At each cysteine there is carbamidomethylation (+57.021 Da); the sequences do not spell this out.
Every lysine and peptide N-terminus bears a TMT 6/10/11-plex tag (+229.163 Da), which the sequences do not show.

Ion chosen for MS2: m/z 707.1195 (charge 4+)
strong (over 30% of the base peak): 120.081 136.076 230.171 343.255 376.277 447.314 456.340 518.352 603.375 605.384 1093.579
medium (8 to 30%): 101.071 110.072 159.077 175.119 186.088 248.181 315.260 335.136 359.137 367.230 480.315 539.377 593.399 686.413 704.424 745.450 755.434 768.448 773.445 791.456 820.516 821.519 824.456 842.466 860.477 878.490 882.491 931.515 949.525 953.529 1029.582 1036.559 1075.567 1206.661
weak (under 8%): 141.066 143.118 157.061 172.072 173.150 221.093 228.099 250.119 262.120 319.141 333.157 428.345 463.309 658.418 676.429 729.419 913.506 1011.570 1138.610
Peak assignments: 376.28 y1, 447.31 y2, 518.35 y3, 605.38 y4, 768.45 y5, 882.49 y6, 953.53 y7, 1138.61 y9, 343.26 b1, 456.34 b2, 603.38 b3, 704.42 b4, 791.46 b5, 878.49 b6, 949.53 b7, 1036.56 b8, 1093.58 b9, 1206.66 b10, 539.38 b3-CH4SO, 686.41 b4-H2O, 773.45 b5-H2O, 860.48 b6-H2O, 931.52 b7-H2O, 1029.58 b9-CH4SO, 1075.57 b9-H2O, 315.26 a1, 428.35 a2, 676.43 a4, 141.07 int(SA-H2O), 159.08 int(SA), 172.07 int(GN), 186.09 int(GQ), 221.09 int(YG), 262.12 int(NF), 319.14 int(GNF), 333.16 int(FGQ), 335.14 int(YGN), 101.07 imm(Q), 120.08 imm(F), 136.08 imm(Y), 230.17 intact tag
Peptide candidates:
1. IIM[Oxidation]TSSASGIYGNFGQANYSAAK (0.99)
Mods: oxidation on M3; Monoisotopic mass: 2824.4471 Da; Precursor mass error: +0.6 ppm; Bonds covered: 18 of 22; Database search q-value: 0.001

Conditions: Taxonomy: Homo sapiens. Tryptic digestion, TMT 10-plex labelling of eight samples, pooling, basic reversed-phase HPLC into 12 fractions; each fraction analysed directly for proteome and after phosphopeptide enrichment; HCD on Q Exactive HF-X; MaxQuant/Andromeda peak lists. The sample: strain: iPSC line with NKX2-1 GFP and SFTPC tdTomato reporters; material: iPSC-derived alveolar epithelial type 2 cells; genotype: doxycycline-inducible KRAS G12D in AAVS1; extract: whole proteome; tmt mix: doxycycline vs vehicle. Digestion: trypsin. Analysis was carried out on Q Exactive HF-X. Fragment peaks have been charge-reduced to 1+ wherever their charge could be determined.